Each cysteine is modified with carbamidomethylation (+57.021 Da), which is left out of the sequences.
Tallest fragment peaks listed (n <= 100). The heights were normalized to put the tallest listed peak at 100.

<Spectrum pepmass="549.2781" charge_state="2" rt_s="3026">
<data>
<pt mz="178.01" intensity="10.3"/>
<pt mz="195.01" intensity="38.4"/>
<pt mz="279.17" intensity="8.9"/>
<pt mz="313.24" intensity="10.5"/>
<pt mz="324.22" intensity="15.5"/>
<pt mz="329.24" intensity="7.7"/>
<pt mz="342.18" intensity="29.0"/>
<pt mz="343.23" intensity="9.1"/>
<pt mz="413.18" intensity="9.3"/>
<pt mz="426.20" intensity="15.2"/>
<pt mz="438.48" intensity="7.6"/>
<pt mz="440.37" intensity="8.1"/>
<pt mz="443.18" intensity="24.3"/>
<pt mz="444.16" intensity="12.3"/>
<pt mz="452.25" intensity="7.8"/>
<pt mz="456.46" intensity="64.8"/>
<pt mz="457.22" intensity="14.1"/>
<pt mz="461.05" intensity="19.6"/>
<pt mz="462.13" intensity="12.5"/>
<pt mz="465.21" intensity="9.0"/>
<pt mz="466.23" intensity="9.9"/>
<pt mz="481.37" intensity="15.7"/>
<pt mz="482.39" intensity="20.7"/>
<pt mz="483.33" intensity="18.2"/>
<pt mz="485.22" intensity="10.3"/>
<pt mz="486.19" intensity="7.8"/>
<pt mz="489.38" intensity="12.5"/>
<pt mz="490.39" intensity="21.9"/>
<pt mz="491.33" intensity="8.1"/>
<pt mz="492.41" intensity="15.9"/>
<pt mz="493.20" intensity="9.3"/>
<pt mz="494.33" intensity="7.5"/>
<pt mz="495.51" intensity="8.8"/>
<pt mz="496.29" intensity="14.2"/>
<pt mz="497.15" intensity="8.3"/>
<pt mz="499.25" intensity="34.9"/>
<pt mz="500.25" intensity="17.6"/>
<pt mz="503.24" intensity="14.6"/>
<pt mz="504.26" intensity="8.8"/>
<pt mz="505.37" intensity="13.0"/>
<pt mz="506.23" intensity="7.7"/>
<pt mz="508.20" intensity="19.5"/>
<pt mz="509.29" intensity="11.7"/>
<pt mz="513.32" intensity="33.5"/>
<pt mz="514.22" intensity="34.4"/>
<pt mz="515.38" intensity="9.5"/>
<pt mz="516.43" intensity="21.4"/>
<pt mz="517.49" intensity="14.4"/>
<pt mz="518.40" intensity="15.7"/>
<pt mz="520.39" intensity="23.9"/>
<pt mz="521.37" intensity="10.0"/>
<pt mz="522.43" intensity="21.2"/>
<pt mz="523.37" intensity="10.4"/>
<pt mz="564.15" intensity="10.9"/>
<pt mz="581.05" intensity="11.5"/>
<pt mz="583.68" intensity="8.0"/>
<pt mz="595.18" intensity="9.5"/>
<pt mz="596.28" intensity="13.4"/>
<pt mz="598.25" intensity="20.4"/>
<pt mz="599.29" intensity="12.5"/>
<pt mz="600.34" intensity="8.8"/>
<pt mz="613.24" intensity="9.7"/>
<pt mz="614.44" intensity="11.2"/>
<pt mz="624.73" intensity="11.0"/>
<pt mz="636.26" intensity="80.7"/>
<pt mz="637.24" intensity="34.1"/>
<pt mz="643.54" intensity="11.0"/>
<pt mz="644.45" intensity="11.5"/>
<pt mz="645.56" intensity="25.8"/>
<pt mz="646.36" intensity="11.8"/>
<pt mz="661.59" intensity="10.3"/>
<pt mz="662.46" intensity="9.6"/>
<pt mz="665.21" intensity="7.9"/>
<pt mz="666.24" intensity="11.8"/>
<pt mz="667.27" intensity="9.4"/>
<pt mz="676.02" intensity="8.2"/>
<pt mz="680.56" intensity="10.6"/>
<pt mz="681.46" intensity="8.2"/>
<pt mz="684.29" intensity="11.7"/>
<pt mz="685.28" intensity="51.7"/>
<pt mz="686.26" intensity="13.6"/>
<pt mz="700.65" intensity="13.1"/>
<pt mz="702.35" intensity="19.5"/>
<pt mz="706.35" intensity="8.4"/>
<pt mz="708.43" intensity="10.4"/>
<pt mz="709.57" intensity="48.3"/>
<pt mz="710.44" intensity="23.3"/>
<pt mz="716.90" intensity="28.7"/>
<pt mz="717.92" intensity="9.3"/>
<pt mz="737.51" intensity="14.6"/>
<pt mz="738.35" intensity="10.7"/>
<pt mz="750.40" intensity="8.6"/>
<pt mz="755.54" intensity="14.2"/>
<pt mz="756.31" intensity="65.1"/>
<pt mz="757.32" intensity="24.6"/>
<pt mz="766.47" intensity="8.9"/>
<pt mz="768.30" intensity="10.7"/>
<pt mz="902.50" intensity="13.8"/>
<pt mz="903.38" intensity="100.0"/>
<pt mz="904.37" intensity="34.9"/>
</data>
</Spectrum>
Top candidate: GHFASVWQR[+10.0083] (prob. 0.99)
Mods: a heavy SILAC label on R9; Calculated monoisotopic mass: 1096.5442 Da; Error: -2.3 ppm; Cleavages seen: 6 of 8; Protein match: Aspartyl/asparaginyl beta-hydroxylase (ASPH, Q12797); Species: Homo sapiens
Peak assignments: y7 903.38, y6 756.31, y5 685.28, b2 195.01, y3 499.25, y7+i 904.37, y6+i 757.32, y4 598.25, y5+i 686.26, y2 313.24, b4 413.18, y7^2 452.25

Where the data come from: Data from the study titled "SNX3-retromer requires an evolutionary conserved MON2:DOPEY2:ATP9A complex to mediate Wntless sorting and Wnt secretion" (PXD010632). Species: Homo sapiens. Conditions of this sample: strain: RPE-1; material: cell lysate; extract: GFP nanotrap immunoprecipitation; silac channels: GFP (light), GFP-SNX3 (medium), GFP-SNX12 (heavy). Proteolysis: trypsin. Fragmentation: CID; instrument: LTQ Orbitrap Velos. Fragment masses are of low resolution, good to about 0.5 m/z.